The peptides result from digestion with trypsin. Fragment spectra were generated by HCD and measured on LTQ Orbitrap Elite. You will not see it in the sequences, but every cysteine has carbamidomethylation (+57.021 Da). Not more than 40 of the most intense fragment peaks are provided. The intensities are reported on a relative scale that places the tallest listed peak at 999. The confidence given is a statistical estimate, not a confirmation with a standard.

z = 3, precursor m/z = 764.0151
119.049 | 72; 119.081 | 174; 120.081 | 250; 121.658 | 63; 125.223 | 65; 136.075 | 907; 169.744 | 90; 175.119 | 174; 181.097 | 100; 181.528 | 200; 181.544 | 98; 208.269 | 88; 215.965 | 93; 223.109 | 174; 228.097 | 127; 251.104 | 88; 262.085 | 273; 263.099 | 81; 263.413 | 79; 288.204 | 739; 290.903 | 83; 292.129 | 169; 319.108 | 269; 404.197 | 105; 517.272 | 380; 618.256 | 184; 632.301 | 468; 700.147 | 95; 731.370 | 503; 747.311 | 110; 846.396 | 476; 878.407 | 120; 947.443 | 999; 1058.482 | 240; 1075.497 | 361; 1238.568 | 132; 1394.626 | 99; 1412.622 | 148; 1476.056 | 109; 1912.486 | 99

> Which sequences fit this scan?
TCGIADFLSSYQTDVDNDLR, probability 99%

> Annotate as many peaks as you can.
947.44  y(8)
136.08  Imm-Y
288.20  y(2)
731.37  y(6)
846.40  y(7)
632.30  y(5)
517.27  y(4)
1075.50  y(9)
262.09  b(2)
319.11  b(3)
120.08  Imm-F
1058.48  y(9)-NH3
618.26  b(6)
175.12  y(1)
223.11  int(SY-CO)
292.13  int(YQ)
1412.62  y(12)
1238.57  y(10)
878.41  b(8)
747.31  b(7)-H2O
1394.63  y(12)-H2O
251.10  int(SY)

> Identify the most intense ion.
The ion y(8) gives the peak at m/z 947.443; it corresponds to the last 8 residues (TDVDNDLR), charge 1+.

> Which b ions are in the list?
b2, b3, b6 and b8.

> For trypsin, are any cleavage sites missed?
Zero missed sites.

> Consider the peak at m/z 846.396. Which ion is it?
m/z 846.396 is labelled y(7), which refers to the last 7 residues (DVDNDLR), charge 1+.